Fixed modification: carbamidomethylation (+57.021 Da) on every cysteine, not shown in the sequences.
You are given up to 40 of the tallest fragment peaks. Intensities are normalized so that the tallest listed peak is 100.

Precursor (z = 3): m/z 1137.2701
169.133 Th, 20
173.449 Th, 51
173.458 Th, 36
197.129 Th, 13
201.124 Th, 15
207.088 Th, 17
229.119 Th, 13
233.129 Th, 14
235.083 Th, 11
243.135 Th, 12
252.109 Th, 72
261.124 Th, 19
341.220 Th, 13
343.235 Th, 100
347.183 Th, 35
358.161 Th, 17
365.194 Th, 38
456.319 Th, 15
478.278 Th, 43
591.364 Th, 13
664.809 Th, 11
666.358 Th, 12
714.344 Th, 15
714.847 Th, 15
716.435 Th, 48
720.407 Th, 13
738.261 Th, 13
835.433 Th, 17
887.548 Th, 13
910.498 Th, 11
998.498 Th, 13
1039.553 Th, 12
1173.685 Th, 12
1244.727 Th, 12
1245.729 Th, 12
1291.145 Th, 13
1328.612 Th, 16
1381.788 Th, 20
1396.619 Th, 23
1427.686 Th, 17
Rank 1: HNLLLEDYSQDVIMLMLHASSLGLPYLPVK [99%]
Mods: none
Calculated mass: 3408.7826 Da
Precursor error: +1.7 ppm
Protein's organism: Fusobacterium nucleatum
Observed mass: 3408.788 Da
Stretches of unproven order: H1-N2, S9-D11, I13-L17, S20-G23, P25-Y26, P28-K30
Peak annotations: PV-CO internal at 169.13, PV internal at 197.13, SL internal at 201.12, PY-CO internal at 233.13, b2-NH3 at 235.08, LE internal at 243.14, b2 at 252.11, PY internal at 261.12, NLL internal at 341.22, y3 at 343.24, b3-H2O at 347.18, LED internal at 358.16, b3 at 365.19, y4 at 456.32, b4 at 478.28, b5 at 591.36, b11++ at 664.81, b12++ at 714.34, b12++ isotope at 714.85, y6 at 716.44, b6 at 720.41, b7 at 835.43, b8 at 998.50, y11 at 1173.69, y12 at 1244.73, y12 isotope at 1245.73, b23++ at 1291.15, b11 at 1328.61, y13 at 1381.79, b12 at 1427.69

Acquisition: Source species: Fusobacterium nucleatum subsp. nucleatum ATCC 23726. Sample details: strain: ATCC 23726; material: cells; genome: NZ_CP028109.1. Protein digestion was performed with trypsin. Instrument used: Orbitrap Fusion. Fragmentation used: HCD.